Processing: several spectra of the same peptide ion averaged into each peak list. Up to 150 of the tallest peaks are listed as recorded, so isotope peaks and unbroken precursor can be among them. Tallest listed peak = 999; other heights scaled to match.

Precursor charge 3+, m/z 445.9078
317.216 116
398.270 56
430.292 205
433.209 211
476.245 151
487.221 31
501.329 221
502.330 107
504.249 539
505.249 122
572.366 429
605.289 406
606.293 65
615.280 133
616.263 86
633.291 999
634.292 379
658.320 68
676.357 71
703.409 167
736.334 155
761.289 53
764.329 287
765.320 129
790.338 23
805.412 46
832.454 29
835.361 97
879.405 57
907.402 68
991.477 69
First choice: RFEAEMAALLGK
Probability correct: 0.99
PTMs: none
Chemical formula: C59H98N16O17S
Explained intensity: 88%
Bond coverage: 7 of 11
Residues the ladder does not order: R1-E3, L10-K12
Ions assigned:
y3+ 317.216
y4+ 430.292
b3+ 433.209
b4-NH3+ 487.221
y5+ 501.329
y5+ 13C 502.330
b4+ 504.249
b4+ 13C 505.249
y6+ 572.366
a5+ 605.289
a5+ 13C 606.293
b5-H2O+ 615.280
b5-NH3+ 616.263
b5+ 633.291
b5+ 13C 634.292
y7+ 703.409
a6+ 736.334
b6+ 764.329
b6+ 13C 765.320
y8+ 832.454
b7+ 835.361

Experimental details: Species: Zea mays. Precursor fragmentation: CID.